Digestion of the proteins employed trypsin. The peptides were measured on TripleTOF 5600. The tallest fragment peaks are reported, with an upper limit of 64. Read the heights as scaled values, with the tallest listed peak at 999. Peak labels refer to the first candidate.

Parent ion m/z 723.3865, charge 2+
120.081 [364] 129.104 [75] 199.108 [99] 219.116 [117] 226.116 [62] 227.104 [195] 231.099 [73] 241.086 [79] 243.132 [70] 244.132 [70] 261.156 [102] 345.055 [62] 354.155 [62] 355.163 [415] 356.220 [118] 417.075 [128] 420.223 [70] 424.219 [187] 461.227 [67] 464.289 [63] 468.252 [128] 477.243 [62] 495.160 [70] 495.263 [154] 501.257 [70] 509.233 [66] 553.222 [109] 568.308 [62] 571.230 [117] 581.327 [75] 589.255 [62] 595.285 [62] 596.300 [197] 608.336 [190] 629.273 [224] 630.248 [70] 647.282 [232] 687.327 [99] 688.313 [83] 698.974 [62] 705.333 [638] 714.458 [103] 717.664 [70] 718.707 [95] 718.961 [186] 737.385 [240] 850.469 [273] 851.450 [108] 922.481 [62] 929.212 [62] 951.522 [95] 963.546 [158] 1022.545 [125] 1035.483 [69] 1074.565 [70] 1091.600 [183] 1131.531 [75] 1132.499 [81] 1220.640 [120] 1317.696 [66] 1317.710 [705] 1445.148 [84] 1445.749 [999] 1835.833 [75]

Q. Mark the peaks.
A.
261.16 → y2 +NK
424.22 → y3 +Y
495.26 → y4 +A
608.34 → y5 +L
737.39 → y6 +E
850.47 → y7 +L
963.55 → y8 +I
1091.60 → y9 +Q
1220.64 → y10 +E
1317.71 → y11 +P
226.12 → b3 +GAP
355.16 → b4 +E
596.30 → b6 +QI
951.52 → b9 +LEL
1022.55 → b10 +A
244.13 → y2-NH3
477.24 → y4-H2O
1074.57 → y9-NH3
568.31 → a6
356.22 → internal ILE
581.33 → internal PEQIL

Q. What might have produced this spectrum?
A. GAPEQILELAYNK (confidence 99%)

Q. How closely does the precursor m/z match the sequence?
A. From the calculated m/z, 723.3854, an error of +1.6 ppm follows.

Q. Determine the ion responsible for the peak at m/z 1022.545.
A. m/z 1022.545 corresponds to b10, i.e. the first 10 residues (GAPEQILELA), charge 1+.

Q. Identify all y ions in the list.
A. y2, y3, y4, y5, y6, y7, y8, y9, y10 and y11.

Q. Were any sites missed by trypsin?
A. Zero missed sites.